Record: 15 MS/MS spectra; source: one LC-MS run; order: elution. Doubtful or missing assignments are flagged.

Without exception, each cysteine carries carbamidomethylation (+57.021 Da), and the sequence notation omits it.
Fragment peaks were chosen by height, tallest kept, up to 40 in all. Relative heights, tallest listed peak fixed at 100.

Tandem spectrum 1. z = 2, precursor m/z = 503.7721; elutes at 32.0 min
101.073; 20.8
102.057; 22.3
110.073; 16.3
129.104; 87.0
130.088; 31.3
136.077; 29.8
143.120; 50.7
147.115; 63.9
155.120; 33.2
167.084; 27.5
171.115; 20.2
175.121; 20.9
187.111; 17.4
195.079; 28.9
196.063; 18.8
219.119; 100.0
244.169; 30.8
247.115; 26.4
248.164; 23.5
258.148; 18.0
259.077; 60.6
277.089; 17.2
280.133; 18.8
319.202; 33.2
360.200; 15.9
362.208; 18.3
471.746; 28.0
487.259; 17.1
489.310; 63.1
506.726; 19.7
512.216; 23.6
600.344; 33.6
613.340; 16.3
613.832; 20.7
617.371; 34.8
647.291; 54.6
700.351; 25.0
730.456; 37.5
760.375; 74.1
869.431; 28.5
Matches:
1. EM(ox)IQGIATK 0.99
Mods: oxidation on M2
Monoisotopic mass: 1005.5165 Da
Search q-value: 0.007
Protein's organism: Carnobacterium divergens
Peak annotations: y1 at 147.115, y2 at 248.164, y3 at 319.202, y5 at 489.310, y6 at 617.371, y7 at 730.456, b2 at 277.089, y1-H2O at 129.104, y1-NH3 at 130.088, y6-NH3 at 600.344, b2-H2O at 259.077, a1 at 102.057, imm(Q) at 101.073

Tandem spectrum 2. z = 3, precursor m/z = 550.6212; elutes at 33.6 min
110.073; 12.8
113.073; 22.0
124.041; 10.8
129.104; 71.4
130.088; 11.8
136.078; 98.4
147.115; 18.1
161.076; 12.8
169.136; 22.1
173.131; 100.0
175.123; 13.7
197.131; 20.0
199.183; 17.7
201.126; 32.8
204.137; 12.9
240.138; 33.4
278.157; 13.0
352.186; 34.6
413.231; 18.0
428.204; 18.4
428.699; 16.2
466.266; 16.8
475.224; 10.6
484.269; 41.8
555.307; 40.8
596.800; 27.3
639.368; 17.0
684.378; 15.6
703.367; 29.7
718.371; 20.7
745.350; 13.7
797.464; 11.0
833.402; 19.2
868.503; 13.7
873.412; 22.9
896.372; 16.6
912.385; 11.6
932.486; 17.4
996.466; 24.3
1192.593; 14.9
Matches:
1. SIEKPVYDYAAHTR 0.99
Mods: none
Monoisotopic mass: 1648.8209 Da
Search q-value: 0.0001
Peak annotations: y1 at 175.123, y3 at 413.231, y4 at 484.269, y5 at 555.307, y5++ at 278.157, y6 at 718.371, y7 at 833.402, y8 at 996.466, y10 at 1192.593, y10++ at 596.800, b2 at 201.126, b8 at 932.486, a2 at 173.131, internal-PV-CO at 169.136, internal-PV at 197.131, internal-PVYD at 475.224, imm(H) at 110.073, imm(Y) at 136.078

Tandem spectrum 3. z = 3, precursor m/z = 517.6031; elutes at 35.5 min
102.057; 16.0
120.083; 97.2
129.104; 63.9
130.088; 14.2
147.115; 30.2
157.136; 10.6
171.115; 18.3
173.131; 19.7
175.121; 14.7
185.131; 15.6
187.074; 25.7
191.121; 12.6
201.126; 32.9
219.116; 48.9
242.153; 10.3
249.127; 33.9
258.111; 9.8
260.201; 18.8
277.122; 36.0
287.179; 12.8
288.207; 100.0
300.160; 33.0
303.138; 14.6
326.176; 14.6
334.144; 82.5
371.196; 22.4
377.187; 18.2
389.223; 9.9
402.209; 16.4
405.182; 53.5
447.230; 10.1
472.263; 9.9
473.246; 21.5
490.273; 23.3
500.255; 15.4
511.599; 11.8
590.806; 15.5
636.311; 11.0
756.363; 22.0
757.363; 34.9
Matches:
1. QEIDLTSKGETAMK 0.90
Mods: none
Monoisotopic mass: 1549.7658 Da
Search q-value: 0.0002
Peak annotations: y1 at 147.115, y6 at 636.311, y11++ at 590.806, b2 at 258.111, b3 at 371.196, y1-H2O at 129.104, y1-NH3 at 130.088, precursor-H2O+++ at 511.599, imm(E) at 102.057

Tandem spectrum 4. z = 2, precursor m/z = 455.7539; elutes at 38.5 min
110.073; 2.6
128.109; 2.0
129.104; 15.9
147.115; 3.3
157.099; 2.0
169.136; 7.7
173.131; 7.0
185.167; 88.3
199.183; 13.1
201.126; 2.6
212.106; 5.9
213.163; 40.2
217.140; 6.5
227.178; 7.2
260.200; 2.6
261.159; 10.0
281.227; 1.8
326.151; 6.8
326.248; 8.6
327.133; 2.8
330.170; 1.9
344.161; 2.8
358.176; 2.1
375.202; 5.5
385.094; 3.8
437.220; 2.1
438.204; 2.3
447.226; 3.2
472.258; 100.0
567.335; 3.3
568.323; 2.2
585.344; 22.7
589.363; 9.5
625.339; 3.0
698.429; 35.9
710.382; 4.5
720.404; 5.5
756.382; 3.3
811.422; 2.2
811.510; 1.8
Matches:
1. VTFDSTLK 0.90
Mods: none
Monoisotopic mass: 909.4807 Da
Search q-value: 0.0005
Protein's organism: Carnobacterium divergens
Peak annotations: y1 at 147.115, y2 at 260.200, y6 at 710.382, y7 at 811.422, b2 at 201.126, y1-H2O at 129.104, a2 at 173.131
Apparently also in the isolation window: VIILPNNK, 2+, precursor 455.80. Ions: b2 at 213.163, y2 at 261.159, b3 at 326.248, y3 at 375.202, y4 at 472.258, y5 at 585.344, y6 at 698.429, y7 at 811.510

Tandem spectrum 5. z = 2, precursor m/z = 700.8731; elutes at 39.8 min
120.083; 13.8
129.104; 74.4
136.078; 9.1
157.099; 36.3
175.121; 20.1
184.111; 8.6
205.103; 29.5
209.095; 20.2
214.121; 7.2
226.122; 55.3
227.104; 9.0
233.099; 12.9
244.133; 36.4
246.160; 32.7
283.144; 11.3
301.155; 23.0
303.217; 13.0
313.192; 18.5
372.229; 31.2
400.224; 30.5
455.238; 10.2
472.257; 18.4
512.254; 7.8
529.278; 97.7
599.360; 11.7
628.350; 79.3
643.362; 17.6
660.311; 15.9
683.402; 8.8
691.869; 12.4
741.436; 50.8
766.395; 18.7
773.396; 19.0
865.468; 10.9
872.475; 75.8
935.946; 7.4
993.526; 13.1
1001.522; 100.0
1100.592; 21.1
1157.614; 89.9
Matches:
1. DKGVEMIVGPEAR 0.99
Mods: none
Monoisotopic mass: 1399.7129 Da
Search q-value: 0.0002
Peak annotations: y1 at 175.121, y2 at 246.160, y4 at 472.257, y5 at 529.278, y6 at 628.350, y7 at 741.436, y8 at 872.475, y9 at 1001.522, y10 at 1100.592, y11 at 1157.614, y12++ at 643.362, b2 at 244.133, b3 at 301.155, b4 at 400.224, b6 at 660.311, b7 at 773.396, y5-NH3 at 512.254, b2-H2O at 226.122, b2-NH3 at 227.104, b3-H2O at 283.144, a4 at 372.229, precursor-H2O++ at 691.869, internal-GV-CO at 129.104, internal-GV at 157.099

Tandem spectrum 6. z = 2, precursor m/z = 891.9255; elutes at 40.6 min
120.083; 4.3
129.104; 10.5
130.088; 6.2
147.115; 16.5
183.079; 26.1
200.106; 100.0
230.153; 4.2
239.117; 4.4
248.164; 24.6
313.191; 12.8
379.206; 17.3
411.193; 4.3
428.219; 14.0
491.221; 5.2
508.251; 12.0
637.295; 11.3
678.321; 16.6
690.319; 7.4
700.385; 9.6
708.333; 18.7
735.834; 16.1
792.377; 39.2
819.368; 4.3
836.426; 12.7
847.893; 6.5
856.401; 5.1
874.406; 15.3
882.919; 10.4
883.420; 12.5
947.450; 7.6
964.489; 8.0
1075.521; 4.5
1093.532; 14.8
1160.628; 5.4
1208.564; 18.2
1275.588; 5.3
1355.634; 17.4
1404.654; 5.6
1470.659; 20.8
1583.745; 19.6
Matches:
1. AQLDFDEQKAEEMTK 0.99
Mods: none
Monoisotopic mass: 1781.8142 Da
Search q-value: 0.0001
Protein's organism: Carnobacterium divergens
Peak annotations: y1 at 147.115, y2 at 248.164, y3 at 379.206, y4 at 508.251, y5 at 637.295, y6 at 708.333, y7 at 836.426, y8 at 964.489, y9 at 1093.532, y10 at 1208.564, y11 at 1355.634, y11++ at 678.321, y12 at 1470.659, y12++ at 735.834, y13 at 1583.745, y13++ at 792.377, y14++ at 856.401, b2 at 200.106, b3 at 313.191, b4 at 428.219, b6 at 690.319, b7 at 819.368, b9 at 1075.521, b12 at 1404.654, y1-H2O at 129.104, y1-NH3 at 130.088, y2-H2O at 230.153, y4-NH3 at 491.221, y14-NH3++ at 847.893, b2-NH3 at 183.079, b4-NH3 at 411.193, precursor-H2O++ at 882.919, precursor-NH3++ at 883.420, imm(F) at 120.083

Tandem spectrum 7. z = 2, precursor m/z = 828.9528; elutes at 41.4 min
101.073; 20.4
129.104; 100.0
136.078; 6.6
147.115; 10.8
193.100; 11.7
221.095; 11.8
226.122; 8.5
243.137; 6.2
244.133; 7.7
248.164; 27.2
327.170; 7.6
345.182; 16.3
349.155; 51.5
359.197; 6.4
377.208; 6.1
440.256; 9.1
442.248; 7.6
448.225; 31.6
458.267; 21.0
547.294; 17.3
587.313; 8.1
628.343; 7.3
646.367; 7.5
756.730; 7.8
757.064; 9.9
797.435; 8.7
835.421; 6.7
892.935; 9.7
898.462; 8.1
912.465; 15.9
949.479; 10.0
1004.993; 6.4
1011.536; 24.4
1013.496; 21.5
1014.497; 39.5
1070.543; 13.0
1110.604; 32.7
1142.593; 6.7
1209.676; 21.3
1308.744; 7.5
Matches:
1. GYQVVVVDNLQTGHK 0.99
Mods: none
Monoisotopic mass: 1655.8631 Da
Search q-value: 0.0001
Protein's organism: Carnobacterium divergens
Peak annotations: y1 at 147.115, y4 at 442.248, y7 at 797.435, y8 at 912.465, y9 at 1011.536, y10 at 1110.604, y11 at 1209.676, y12 at 1308.744, b2 at 221.095, b3 at 349.155, b4 at 448.225, b5 at 547.294, b6 at 646.367, y1-H2O at 129.104, a2 at 193.100, imm(Q) at 101.073, imm(Y) at 136.078
Apparently also in the isolation window: TDKIEIDNNADLKDGTYSLETK, 3+, precursor 828.42. Ions: y2 at 248.164, b3 at 345.182, y3 at 377.208, b4 at 458.267, b5 at 587.313, y8 at 898.462, y9 at 1013.496

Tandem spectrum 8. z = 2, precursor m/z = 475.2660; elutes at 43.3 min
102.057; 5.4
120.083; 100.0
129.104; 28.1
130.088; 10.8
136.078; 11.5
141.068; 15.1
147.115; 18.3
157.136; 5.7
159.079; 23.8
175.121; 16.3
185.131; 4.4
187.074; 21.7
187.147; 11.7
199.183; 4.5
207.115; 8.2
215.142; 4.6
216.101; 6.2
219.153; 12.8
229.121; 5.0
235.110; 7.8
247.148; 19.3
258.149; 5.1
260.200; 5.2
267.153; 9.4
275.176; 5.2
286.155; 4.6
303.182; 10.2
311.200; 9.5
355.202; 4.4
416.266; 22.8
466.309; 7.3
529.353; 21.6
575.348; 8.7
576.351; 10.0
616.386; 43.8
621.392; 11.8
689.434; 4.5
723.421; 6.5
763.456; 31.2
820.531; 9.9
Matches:
1. GEFSLIQR 0.99
Mods: none
Monoisotopic mass: 948.5029 Da
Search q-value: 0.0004
Peak annotations: y1 at 175.121, y2 at 303.182, y3 at 416.266, y4 at 529.353, y5 at 616.386, y6 at 763.456, b2 at 187.074, y2-NH3 at 286.155, a2 at 159.079, internal-FS-CO at 207.115, internal-FS at 235.110, imm(E) at 102.057, imm(F) at 120.083

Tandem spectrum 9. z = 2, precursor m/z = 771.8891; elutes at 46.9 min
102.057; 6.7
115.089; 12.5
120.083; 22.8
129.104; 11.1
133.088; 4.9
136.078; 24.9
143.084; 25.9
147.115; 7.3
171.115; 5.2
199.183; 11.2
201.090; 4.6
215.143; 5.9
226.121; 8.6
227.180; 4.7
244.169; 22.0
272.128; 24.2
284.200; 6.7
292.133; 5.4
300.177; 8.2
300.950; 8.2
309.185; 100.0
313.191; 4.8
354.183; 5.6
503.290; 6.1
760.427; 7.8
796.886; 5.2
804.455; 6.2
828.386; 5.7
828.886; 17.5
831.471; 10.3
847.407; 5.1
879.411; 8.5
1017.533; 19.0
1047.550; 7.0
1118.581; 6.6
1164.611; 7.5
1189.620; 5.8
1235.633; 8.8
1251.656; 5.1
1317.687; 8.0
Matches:
1. AGYSFGEASAVDQLK 0.99
Mods: none
Monoisotopic mass: 1541.7362 Da
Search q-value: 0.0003
Protein's organism: Carnobacterium divergens
Peak annotations: y1 at 147.115, y4 at 503.290, y7 at 760.427, y8 at 831.471, y10 at 1017.533, y11 at 1164.611, y12 at 1251.656, b3 at 292.133, y1-H2O at 129.104, imm(E) at 102.057, imm(F) at 120.083, imm(Y) at 136.078
Apparently also in the isolation window: ILGAAADQGASLSEIK, 2+, precursor 772.43. Ions: b2 at 227.180, b3 at 284.200, y8 at 804.455, y10 at 1047.550, y11 at 1118.581, y12 at 1189.620, y14 at 1317.687

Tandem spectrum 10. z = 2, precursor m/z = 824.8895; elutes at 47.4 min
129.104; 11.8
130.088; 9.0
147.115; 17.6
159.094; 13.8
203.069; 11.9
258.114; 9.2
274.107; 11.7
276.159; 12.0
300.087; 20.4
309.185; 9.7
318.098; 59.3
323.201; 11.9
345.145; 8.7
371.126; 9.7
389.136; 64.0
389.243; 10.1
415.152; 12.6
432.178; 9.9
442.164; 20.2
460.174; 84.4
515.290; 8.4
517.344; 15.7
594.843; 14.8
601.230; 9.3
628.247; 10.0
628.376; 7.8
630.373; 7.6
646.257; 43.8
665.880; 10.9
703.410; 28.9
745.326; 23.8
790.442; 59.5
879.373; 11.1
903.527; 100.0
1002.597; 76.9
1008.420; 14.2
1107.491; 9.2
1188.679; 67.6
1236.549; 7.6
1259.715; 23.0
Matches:
1. AVIEEVETEMNGDGR 0.60
Peak annotations: y8 at 879.373, y9 at 1008.420, y10 at 1107.491

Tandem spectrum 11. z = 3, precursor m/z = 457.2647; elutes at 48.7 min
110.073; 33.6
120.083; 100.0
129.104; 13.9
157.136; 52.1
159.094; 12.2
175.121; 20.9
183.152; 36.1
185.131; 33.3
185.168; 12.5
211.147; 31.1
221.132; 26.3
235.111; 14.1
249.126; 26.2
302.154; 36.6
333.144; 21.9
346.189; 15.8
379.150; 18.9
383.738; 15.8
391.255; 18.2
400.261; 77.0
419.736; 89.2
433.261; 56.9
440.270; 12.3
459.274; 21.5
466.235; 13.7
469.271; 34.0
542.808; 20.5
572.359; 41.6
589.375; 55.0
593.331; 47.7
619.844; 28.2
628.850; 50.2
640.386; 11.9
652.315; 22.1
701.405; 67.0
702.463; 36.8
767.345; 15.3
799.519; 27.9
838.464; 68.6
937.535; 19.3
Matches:
1. IATFVHELINGR 0.99
Mods: none
Monoisotopic mass: 1368.7514 Da
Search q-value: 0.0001
Protein's organism: Carnobacterium divergens
Peak annotations: y1 at 175.121, y3 at 346.189, y4 at 459.274, y5 at 572.359, y6 at 701.405, y7 at 838.464, y7++ at 419.736, y8 at 937.535, y8++ at 469.271, y9++ at 542.808, y10++ at 593.331, y11++ at 628.850, b2 at 185.131, y11-H2O++ at 619.844, a2 at 157.136, internal-TF-CO at 221.132, internal-TF at 249.126, imm(H) at 110.073, imm(F) at 120.083

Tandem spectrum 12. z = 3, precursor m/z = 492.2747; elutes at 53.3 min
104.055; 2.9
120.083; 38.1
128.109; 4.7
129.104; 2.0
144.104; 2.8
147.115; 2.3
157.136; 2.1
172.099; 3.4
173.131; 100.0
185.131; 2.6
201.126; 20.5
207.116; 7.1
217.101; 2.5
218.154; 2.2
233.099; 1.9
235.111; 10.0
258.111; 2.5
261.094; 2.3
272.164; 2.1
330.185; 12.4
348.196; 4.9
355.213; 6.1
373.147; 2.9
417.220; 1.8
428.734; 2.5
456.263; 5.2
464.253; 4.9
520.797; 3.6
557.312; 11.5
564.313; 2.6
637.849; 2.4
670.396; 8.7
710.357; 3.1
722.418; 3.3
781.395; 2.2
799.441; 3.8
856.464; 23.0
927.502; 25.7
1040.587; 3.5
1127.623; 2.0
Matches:
1. SIFSIAGEITTHAK 0.99
Mods: none
Monoisotopic mass: 1473.7827 Da
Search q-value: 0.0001
Peak annotations: y1 at 147.115, y2 at 218.154, y3 at 355.213, y4 at 456.263, y5 at 557.312, y6 at 670.396, y7 at 799.441, y8 at 856.464, y8++ at 428.734, y9 at 927.502, y9++ at 464.253, y10 at 1040.587, y10++ at 520.797, y11 at 1127.623, y11++ at 564.313, y12++ at 637.849, b2 at 201.126, b3 at 348.196, y1-H2O at 129.104, b3-H2O at 330.185, b4-H2O at 417.220, a2 at 173.131, internal-IA-CO at 157.136, internal-IA at 185.131, internal-FS-CO at 207.116, internal-FS-H2O at 217.101, internal-FS at 235.111, internal-AGE at 258.111, internal-SIA at 272.164, imm(F) at 120.083

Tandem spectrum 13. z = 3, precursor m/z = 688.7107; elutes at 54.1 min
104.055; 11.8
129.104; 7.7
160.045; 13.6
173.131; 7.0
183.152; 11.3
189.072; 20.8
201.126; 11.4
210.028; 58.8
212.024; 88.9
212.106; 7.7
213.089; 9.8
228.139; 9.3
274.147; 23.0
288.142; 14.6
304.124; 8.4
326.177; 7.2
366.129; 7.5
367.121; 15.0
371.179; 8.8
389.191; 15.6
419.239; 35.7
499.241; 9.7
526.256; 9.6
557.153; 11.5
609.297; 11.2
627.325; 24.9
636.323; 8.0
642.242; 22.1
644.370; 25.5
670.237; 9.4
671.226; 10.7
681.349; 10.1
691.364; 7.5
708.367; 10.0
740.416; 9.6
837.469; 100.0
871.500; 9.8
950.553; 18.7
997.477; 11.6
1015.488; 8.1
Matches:
1. MGVTPDIAETVIPLGANTHK 0.90
Mods: none
Monoisotopic mass: 2063.0721 Da
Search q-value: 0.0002
Peak annotations: y6 at 627.325, y7 at 740.416, y8 at 837.469, y8++ at 419.239, y9 at 950.553, b2 at 189.072, b3 at 288.142, b4 at 389.191, b10 at 1015.488, y1-H2O at 129.104, b4-H2O at 371.179, b10-H2O at 997.477, internal-PDI at 326.177, internal-PDIAE at 526.256, imm(M) at 104.055

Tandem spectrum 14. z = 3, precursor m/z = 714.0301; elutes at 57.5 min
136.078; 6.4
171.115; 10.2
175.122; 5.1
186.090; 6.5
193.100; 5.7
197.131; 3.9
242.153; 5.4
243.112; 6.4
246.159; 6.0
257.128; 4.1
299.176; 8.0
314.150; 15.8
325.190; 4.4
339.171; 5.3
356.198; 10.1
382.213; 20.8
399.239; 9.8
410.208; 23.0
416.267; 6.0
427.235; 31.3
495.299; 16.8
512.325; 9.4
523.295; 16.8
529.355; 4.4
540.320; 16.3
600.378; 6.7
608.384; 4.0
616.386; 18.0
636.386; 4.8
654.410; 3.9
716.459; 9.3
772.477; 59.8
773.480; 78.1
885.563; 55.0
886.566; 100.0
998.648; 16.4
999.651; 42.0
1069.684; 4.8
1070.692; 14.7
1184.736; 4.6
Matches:
1. GYGIMNHTFDQYLPVLSGK 0.60
Peak annotations: y6 at 600.378, a2 at 193.100, imm(Y) at 136.078

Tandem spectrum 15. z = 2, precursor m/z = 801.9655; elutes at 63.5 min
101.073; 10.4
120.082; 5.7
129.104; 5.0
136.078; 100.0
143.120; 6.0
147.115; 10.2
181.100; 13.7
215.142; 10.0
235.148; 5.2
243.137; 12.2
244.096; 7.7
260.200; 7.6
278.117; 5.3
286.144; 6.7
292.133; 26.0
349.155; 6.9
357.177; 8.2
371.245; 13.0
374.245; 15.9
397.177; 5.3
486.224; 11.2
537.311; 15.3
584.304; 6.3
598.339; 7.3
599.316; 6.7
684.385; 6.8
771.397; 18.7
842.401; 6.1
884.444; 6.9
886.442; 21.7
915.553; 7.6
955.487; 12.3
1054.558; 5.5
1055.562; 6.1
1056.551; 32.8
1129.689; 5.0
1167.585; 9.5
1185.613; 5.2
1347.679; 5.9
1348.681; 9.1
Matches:
1. AIM(ox)AATLGNLFIPRV 0.60
Peak annotations: y3 at 371.245, y8 at 915.553, y10 at 1129.689, b9-NH3 at 842.401, b10-NH3 at 955.487, imm(F) at 120.082

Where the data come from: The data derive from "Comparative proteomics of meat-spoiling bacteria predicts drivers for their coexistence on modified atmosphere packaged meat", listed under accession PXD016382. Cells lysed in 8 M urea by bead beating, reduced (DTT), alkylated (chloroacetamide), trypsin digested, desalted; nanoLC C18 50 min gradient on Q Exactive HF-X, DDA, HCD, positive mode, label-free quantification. The sample: material: bacterial cells; medium: meat simulation medium; time: exponential growth phase. The protease used was trypsin. Recorded with HCD fragmentation (instrument: Q Exactive HF-X).